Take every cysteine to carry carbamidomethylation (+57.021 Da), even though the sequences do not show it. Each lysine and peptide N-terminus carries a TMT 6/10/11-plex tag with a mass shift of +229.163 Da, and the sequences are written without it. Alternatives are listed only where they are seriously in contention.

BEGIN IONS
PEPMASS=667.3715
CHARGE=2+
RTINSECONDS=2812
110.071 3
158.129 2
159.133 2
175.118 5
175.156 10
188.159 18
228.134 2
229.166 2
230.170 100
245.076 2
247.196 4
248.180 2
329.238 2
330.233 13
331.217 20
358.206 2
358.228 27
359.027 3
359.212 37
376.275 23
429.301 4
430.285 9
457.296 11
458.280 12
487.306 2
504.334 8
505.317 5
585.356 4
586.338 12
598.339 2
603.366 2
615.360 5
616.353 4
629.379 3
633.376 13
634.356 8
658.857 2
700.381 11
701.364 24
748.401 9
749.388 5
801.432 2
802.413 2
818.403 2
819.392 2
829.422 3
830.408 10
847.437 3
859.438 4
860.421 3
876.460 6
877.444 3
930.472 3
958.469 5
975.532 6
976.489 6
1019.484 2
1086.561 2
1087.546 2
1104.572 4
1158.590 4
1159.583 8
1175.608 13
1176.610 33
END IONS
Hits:
* VQENEEK: 99%
Formula: C51[13C]8H98N12[15N]2O20
Precursor error: -0.5 ppm
Bond coverage: 6 of 6
Stretches of unproven order: none
Annotated peaks:
m/z 230.170: intact tag
m/z 329.238: b1
m/z 376.275: y1
m/z 429.301: a2
m/z 457.296: b2
m/z 487.306: y2-H2O
m/z 505.317: y2
m/z 586.338: b3
m/z 616.353: y3-H2O
m/z 634.356: y3
m/z 658.857: parent-NH3^2
m/z 700.381: b4
m/z 748.401: y4
m/z 801.432: a5
m/z 829.422: b5
m/z 859.438: y5-H2O
m/z 860.421: y5-NH3
m/z 877.444: y5
m/z 930.472: a6
m/z 958.469: b6

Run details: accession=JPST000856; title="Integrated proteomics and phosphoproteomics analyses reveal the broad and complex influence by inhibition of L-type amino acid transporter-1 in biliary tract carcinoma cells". The sample comes from Homo sapiens. Experimental condition: strain: KKU-100; material: biliary tract cancer cells; extract: whole proteome. For digestion, trypsin was used. Tandem mass spectra were obtained on Q Exactive.